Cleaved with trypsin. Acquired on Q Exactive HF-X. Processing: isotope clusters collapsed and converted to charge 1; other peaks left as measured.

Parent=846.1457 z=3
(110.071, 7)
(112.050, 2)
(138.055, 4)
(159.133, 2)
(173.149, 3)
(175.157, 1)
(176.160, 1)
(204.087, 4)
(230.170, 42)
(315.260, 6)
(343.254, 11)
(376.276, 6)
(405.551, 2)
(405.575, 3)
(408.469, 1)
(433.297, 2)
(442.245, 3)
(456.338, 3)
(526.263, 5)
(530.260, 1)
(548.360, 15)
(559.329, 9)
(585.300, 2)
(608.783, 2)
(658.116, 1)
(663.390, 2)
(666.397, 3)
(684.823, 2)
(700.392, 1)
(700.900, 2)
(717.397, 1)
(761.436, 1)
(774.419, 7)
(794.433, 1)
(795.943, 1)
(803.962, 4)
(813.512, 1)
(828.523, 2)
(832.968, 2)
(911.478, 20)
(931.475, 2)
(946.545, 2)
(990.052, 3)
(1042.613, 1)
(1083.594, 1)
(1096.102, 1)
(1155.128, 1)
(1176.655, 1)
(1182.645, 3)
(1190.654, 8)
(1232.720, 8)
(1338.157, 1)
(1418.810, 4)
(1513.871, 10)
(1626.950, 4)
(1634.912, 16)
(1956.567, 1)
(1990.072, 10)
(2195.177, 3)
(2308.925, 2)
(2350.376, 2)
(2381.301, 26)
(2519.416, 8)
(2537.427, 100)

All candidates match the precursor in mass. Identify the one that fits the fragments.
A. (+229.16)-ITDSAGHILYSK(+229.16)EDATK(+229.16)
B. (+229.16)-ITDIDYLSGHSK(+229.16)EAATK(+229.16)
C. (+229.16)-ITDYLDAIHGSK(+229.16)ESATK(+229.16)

Option A. Matching the b and y ions to the spectrum gives 9 for A, 4 for B and 4 for C.

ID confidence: secure, 99%
Peaks accounted for: 110.071 imm. H | 230.170 whole tag | 315.260 a1 | 343.254 b1 | 376.276 y1 | 548.360 y3 | 559.329 b3 | 663.390 y4 | 700.392 y8++ | 717.397 b5 | 774.419 b6 | 911.478 b7